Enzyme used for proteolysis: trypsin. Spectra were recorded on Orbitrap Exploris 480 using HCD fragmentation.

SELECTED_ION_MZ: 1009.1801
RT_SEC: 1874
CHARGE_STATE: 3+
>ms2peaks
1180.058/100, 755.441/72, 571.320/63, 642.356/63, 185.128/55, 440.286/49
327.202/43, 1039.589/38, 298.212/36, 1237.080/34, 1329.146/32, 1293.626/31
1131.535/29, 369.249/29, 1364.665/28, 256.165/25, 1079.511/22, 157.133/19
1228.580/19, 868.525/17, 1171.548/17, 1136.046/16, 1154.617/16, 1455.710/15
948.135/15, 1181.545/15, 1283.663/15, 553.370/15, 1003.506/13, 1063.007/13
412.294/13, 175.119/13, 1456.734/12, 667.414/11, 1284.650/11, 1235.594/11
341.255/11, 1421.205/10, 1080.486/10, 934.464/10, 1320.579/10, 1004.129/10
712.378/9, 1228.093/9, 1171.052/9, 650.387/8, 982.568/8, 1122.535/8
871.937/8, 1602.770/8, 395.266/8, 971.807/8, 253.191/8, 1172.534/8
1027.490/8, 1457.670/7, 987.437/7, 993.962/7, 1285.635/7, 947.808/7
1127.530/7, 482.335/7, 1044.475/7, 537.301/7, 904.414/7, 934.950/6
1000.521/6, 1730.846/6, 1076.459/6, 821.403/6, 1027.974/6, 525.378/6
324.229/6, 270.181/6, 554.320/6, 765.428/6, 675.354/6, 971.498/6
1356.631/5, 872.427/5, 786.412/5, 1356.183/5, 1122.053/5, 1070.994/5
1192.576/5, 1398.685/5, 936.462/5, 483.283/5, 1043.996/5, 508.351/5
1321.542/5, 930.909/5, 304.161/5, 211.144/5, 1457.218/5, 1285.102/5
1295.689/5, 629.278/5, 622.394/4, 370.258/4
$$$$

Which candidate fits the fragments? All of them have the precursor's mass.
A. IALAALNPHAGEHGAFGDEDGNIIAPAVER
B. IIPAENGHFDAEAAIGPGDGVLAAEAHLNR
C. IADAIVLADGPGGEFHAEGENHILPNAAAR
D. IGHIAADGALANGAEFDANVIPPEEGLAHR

Answer A: IALAALNPHAGEHGAFGDEDGNIIAPAVER. The number of matched b and y ions is 40 for A, 4 for B, 5 for C and 3 for D.

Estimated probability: 0.99
What each peak is:
1180.058 y23^2
755.441 y7
571.320 y5
642.356 y6
185.128 b2
440.286 b5
327.202 int. ALAA
1039.589 y10
298.212 b3
1237.080 y24^2
1329.146 y26^2
1293.626 y25^2
1131.535 y22^2
369.249 b4
1364.665 y27^2
256.165 int. ALA
1079.511 b22^2
157.133 a2
1228.580 y24-NH3^2
868.525 y8
1171.548 y23-NH3^2
1136.046 b23^2
1154.617 y11
1455.710 y14
948.135 y28^3 iso1
1283.663 y12
553.370 b6
1003.506 precursor-NH3^3
1063.007 y21^2
412.294 a5
175.119 y1
1456.734 y29^2
667.414 b7
341.255 a4
1421.205 y28^2
934.464 y18^2
712.378 b15^2
1228.093 b25^2
1171.052 y23-H2O^2
650.387 b7-NH3
982.568 y9
1122.535 y22-H2O^2
871.937 b18^2
1602.770 y15
395.266 int. IIAP
1027.490 y20^2
993.962 b20^2
947.808 y28^3
1127.530 b23-NH3^2
1730.846 y17
525.378 a6
1070.994 b22-NH3^2
1192.576 b24^2
1398.685 y13
936.462 b19^2
304.161 y2
1285.102 y25-NH3^2
1295.689 b13
629.278 int. PHAGEH